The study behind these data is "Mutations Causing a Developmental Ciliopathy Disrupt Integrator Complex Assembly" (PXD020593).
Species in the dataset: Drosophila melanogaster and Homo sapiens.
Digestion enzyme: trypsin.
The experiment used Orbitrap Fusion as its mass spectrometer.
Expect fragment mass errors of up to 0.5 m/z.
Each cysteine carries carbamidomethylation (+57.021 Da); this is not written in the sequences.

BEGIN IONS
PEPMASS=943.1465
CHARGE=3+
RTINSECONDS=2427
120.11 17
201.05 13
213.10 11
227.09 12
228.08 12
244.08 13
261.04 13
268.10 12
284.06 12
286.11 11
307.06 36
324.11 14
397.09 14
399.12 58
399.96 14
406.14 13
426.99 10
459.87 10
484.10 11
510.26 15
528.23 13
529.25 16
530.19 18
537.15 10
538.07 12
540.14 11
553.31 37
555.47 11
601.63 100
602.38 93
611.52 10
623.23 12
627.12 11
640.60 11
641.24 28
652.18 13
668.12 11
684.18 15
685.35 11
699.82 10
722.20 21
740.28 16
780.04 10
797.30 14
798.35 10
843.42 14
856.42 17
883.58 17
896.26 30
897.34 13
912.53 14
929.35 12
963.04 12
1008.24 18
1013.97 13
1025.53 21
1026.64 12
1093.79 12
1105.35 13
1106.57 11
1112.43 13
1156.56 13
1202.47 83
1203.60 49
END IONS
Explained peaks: 307.06 y2 +CK; 406.14 y3 +V; 1008.24 y8; 1105.35 y9 +P; 1202.47 y10 +P; 601.63 y10(2+); 1093.79 y20(2+); 286.11 b3 +ATI; 399.12 b4 +L; 528.23 b5 +E; 641.24 b6 +I; 740.28 b7 +V; 797.30 b8 +G; 1025.53 b10 +DL; 623.23 b6-18; 553.31 y9(2+) or y4; 399.96 b4 13C; 1026.64 b10 13C; 1203.60 y10 13C
Top candidate: ATILEIVGDLPDADMAPPENVLFVCK - very strong
PTMs: only the fixed ones
Formula: C126H203N29O40S2
Calculated monoisotopic mass: 2826.4184 Da
Explained intensity: 46%
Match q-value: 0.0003
Protein: Peptidyl-prolyl cis-trans isomerase (Ppil4, Q9XYZ6)
Residues: 221-246
Measured neutral mass: 2826.418 Da